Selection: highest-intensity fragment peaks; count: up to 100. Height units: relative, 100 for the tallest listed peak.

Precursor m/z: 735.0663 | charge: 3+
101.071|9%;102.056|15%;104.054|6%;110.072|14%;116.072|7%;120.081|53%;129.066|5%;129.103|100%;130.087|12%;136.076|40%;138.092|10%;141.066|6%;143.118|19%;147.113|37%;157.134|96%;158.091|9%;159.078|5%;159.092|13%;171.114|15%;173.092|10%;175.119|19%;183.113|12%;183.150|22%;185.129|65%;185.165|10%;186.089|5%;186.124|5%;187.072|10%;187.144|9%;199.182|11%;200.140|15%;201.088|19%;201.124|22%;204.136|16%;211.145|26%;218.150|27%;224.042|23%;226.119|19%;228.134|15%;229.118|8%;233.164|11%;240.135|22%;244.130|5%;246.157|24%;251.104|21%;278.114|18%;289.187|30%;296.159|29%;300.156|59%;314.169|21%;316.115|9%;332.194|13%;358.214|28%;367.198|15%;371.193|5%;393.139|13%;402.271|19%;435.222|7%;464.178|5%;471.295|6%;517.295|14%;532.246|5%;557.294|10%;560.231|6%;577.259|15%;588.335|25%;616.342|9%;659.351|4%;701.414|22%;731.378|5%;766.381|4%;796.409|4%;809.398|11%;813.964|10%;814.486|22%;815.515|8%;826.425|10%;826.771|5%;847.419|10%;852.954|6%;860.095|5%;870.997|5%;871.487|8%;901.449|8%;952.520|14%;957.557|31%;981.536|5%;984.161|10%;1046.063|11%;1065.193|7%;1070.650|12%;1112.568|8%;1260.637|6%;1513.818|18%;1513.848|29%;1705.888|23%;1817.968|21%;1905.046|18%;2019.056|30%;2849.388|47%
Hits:
- LADYNIGEEKLE[Methyl]LIADIAAK (confidence 85%)
PTMs: methylation on E12; Theoretical neutral mass: 2202.1784 Da; Mass error: -0.6 ppm; Explained intensity: 46%; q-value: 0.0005; Source protein: Probable NADH-dependent butanol dehydrogenase 2 (yugK, O05240); Location: 345-364; Stretches of unproven order: L1-A2, G7-K10, E12-L13
Fragment annotation: 102.056 = imm E | 129.103 = y1-H2O | 130.087 = y1-NH3 | 136.076 = imm Y | 147.113 = y1 | 157.134 = a2 | 185.129 = b2 | 200.140 = y2-H2O | 201.124 = y2-NH3 | 218.150 = y2 | 289.187 = y3 | 300.156 = b3 | 316.115 = int. GEE | 371.193 = int. ADIA | 393.139 = int. DYN | 402.271 = y4 | 464.178 = int. ADYN | 517.295 = y5 | 560.231 = b5-NH3 | 577.259 = b5 | 588.335 = y6 | 701.414 = y7 | 813.964 = y15++ | 870.997 = y16++ | 901.449 = b16++ | 952.520 = y17++ | 957.557 = y9 | 1070.650 = y10 | 1513.848 = y14 | 2019.056 = y18

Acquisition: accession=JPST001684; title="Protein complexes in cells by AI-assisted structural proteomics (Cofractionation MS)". This one is from Bacillus subtilis subsp. subtilis str. 168. The sample: strain: 168. Proteolysis was carried out with trypsin. The data come from Q Exactive.